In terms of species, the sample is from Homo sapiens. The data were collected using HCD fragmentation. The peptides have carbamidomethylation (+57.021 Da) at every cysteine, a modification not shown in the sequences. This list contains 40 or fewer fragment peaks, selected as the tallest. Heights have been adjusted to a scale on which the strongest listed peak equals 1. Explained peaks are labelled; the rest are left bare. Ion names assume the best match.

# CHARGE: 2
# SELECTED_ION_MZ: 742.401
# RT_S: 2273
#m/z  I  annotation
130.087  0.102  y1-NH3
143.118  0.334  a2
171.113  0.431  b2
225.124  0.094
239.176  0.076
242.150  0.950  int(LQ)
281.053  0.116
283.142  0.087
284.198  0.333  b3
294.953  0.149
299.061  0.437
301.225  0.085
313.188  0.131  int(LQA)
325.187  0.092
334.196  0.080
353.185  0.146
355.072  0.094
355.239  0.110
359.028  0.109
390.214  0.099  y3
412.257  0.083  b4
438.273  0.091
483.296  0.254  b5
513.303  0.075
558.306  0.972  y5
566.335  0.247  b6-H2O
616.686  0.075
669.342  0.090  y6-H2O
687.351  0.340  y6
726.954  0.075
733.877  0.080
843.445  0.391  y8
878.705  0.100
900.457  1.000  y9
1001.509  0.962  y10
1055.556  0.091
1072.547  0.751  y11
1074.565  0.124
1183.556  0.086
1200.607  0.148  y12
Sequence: AVLQATGGVEPAGWK, very strong
PTMs: none | Chemical formula: C67H106N18O20 | Protein: C-type lectin domain family 14 member A (CLEC14A, Q86T13) | Protein positions: 144-158 | Stretches of unproven order: A1-V2, G8-V9, P11-A12, G13-K15